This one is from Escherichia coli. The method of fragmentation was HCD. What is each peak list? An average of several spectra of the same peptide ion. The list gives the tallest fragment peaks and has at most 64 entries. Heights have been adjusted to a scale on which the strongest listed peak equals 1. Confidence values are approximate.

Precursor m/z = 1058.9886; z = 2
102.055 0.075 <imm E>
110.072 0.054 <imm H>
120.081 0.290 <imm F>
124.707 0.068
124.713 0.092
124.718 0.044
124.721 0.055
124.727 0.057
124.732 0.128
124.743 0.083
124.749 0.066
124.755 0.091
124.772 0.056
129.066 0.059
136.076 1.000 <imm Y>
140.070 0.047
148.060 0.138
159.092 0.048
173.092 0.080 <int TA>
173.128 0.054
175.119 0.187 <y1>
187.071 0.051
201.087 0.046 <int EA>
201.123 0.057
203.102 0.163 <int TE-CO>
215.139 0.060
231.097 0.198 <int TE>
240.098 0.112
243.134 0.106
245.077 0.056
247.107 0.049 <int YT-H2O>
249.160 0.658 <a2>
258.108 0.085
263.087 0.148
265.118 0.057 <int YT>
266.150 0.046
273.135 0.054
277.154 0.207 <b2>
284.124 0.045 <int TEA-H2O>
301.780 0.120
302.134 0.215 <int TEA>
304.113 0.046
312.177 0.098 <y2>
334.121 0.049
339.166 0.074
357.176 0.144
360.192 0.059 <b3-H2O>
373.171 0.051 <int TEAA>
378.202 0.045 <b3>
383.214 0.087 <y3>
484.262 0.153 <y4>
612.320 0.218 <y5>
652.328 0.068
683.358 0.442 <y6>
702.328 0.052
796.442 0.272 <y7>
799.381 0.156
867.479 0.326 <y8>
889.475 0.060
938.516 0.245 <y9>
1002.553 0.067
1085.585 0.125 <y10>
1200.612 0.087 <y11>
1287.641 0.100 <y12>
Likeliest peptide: LYTEAAT(ph)SDFAALAQTAHR - 80%; or LYT(ph)EAATSDFAALAQTAHR - 10%; or LYTEAATS(ph)DFAALAQTAHR - 5%